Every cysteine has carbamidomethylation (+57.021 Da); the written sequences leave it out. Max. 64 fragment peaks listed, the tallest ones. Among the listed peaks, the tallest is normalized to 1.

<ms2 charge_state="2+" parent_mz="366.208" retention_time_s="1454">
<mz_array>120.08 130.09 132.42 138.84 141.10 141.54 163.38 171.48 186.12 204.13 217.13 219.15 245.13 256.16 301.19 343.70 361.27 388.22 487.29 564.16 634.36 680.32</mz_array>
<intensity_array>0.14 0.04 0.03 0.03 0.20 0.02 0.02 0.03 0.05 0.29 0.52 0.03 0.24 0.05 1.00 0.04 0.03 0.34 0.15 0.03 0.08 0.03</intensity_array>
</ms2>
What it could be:
* PFSVGPK: 80%
* another sequence or form: 20%
Neutral mass: 730.401 Da
Peak assignments:
301.19 y3
487.29 y5
634.36 y6
245.13 b2
130.09 y1-17
217.13 a2
120.08 Imm-F

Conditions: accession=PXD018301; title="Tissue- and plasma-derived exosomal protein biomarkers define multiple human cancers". Organisms in this study: Homo sapiens and Mus musculus. Recorded for this sample: strain: AsPC-1 (pancreatic cancer cell line); material: exosomes from cell culture supernatant; extract: sequential ultracentrifugation, tryptic digest. The protein sample was treated with trypsin for digestion. The experiment used HCD for fragmentation.